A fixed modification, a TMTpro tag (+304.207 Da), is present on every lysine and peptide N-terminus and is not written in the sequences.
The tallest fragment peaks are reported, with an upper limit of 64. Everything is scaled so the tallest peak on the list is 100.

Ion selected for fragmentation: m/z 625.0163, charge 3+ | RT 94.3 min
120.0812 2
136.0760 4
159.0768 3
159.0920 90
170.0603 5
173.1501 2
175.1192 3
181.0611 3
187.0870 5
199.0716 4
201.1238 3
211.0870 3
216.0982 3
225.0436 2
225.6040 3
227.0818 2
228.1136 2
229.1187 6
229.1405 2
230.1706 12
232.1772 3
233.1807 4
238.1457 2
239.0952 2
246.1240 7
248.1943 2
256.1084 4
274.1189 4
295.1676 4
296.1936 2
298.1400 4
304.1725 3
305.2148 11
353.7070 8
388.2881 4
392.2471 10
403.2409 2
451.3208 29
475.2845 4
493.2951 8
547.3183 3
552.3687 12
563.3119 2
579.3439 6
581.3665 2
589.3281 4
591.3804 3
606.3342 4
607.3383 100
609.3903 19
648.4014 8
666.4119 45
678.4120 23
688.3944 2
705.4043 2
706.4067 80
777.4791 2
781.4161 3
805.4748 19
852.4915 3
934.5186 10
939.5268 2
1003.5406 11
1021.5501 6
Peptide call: STNVVESWGGTK (prob. 0.99)
PTMs: only the fixed ones | Elemental formula: C70[13C]14H135N17[15N]4O26 | Bonds covered: 11 of 11 | Observed mass: 1872.027 Da | Order not fixed by the main ion series: none
Fragment assignments: 607.3383: b3, 159.0920: imm W, 706.4067: b4, 666.4119: y4, 451.3208: y1, 678.4120: a4, 609.3903: y3, 805.4748: b5, 552.3687: y2, 305.2148: intact tag, 1003.5406: b7-H2O, 934.5186: b6, 392.2471: b1, 648.4014: y4-H2O, 493.2951: b2, 246.1240: internal-SW-CO, 229.1187: internal-VE, 1021.5501: b7, 579.3439: a3, 256.1084: internal-SW-H2O, 475.2845: b2-H2O, 589.3281: b3-H2O, 274.1189: internal-SW, 852.4915: y5, 591.3804: y3-H2O, 159.0768: internal-GT, 216.0982: internal-TN, 201.1238: internal-VE-CO, 777.4791: a5, 939.5268: y6, 688.3944: b4-H2O, 296.1936: y3-H2O^2+

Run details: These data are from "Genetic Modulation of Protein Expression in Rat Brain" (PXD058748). The sample material stems from Rattus norvegicus. Recorded for this sample: material: whole brain. Digestion protease: trypsin. Spectra were recorded on Orbitrap Fusion using HCD fragmentation.